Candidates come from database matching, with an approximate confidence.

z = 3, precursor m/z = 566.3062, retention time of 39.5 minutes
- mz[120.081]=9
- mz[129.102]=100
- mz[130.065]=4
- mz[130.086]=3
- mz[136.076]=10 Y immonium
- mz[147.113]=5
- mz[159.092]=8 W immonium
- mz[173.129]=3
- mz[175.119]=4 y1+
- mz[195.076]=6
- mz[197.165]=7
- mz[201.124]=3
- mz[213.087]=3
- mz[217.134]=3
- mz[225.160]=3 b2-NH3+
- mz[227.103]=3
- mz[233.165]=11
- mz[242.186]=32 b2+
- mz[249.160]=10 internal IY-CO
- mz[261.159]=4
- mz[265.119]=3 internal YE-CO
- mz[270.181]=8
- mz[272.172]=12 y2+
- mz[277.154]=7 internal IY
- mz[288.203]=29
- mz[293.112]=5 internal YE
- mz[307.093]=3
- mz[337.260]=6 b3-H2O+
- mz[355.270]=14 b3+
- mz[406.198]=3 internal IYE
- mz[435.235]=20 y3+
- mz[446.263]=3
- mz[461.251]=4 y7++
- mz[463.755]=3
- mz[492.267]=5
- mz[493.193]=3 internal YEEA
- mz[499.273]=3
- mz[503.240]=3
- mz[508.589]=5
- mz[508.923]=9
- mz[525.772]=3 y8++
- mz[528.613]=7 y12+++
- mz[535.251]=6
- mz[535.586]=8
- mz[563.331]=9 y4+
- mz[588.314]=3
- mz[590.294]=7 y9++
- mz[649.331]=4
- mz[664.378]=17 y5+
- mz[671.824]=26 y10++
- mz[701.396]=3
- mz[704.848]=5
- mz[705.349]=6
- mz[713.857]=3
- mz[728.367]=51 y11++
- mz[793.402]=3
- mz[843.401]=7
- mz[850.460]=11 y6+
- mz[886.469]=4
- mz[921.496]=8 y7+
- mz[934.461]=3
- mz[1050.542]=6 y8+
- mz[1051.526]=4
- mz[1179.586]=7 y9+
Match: LKIYEEAWTKYPR
Estimated probability: 99%
Precursor mass error: -1.0 ppm | Matched intensity: 50% | Bonds covered: 12 of 12

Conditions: Material from Homo sapiens was analysed. Protein digestion was performed with trypsin. Dissociation method: HCD.